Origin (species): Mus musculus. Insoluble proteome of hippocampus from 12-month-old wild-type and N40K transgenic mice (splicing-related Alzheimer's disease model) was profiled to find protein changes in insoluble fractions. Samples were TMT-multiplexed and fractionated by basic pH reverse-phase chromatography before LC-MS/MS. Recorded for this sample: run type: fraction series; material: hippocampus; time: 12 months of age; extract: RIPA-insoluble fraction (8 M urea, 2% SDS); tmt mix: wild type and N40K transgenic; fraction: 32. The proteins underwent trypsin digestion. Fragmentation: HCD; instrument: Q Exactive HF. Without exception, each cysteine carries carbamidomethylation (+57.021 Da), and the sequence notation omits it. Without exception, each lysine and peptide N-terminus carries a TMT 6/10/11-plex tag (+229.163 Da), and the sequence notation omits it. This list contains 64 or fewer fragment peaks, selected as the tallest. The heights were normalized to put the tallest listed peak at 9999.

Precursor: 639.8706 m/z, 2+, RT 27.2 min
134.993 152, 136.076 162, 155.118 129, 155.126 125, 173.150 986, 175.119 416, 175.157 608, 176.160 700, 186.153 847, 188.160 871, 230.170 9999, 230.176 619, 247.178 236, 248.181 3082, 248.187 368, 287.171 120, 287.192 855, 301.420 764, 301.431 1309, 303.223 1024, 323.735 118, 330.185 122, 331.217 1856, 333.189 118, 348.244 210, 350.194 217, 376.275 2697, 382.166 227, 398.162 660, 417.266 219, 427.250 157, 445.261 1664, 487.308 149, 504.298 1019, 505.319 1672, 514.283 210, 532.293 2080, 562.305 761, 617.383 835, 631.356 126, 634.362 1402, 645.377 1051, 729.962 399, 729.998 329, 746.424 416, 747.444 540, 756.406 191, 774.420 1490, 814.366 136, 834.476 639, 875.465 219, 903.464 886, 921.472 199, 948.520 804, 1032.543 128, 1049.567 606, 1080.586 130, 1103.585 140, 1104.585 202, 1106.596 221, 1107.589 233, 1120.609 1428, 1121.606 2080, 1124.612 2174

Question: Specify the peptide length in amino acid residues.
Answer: Number of residues: 7.

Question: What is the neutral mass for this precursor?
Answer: 1277.727 Da; that is (m/z − 1.00728) times 2.

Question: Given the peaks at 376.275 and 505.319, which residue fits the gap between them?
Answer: gap=129.044; residue=glutamate (E); residue mass=129.043

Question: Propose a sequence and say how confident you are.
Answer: TNSLEEK - almost certain, 99%

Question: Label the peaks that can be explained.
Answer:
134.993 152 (?), 136.076 162 (?), 155.118 129 (?), 155.126 125 (?), 173.150 986 (?), 175.119 416 (?), 175.157 608 (?), 176.160 700 (?), 186.153 847 (?), 188.160 871 (?), 230.170 9999 (intact tag), 230.176 619 (?), 247.178 236 (?), 248.181 3082 (?), 248.187 368 (?), 287.171 120 (?), 287.192 855 (?), 301.420 764 (?), 301.431 1309 (?), 303.223 1024 (a1), 323.735 118 (?), 330.185 122 (?), 331.217 1856 (b1), 333.189 118 (?), 348.244 210 (?), 350.194 217 (?), 376.275 2697 (y1), 382.166 227 (?), 398.162 660 (?), 417.266 219 (a2), 427.250 157 (b2-H2O), 445.261 1664 (b2), 487.308 149 (y2-H2O), 504.298 1019 (a3), 505.319 1672 (y2), 514.283 210 (b3-H2O), 532.293 2080 (b3), 562.305 761 (?), 617.383 835 (a4), 631.356 126 (parent-NH3++), 634.362 1402 (y3), 645.377 1051 (b4), 729.962 399 (?), 729.998 329 (?), 746.424 416 (a5), 747.444 540 (y4), 756.406 191 (b5-H2O), 774.420 1490 (b5), 814.366 136 (?), 834.476 639 (y5), 875.465 219 (a6), 903.464 886 (b6), 921.472 199 (?), 948.520 804 (y6), 1032.543 128 (?), 1049.567 606 (?), 1080.586 130 (?), 1103.585 140 (?), 1104.585 202 (?), 1106.596 221 (?), 1107.589 233 (?), 1120.609 1428 (?), 1121.606 2080 (?), 1124.612 2174 (?)

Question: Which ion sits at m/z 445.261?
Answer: m/z 445.261 is b2: the first 2 residues (TN), charge 1+.

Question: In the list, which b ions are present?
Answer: b1, b2, b3, b4, b5 and b6.

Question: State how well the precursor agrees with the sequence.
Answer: With a calculated m/z of 639.8689, the error comes to +2.6 ppm.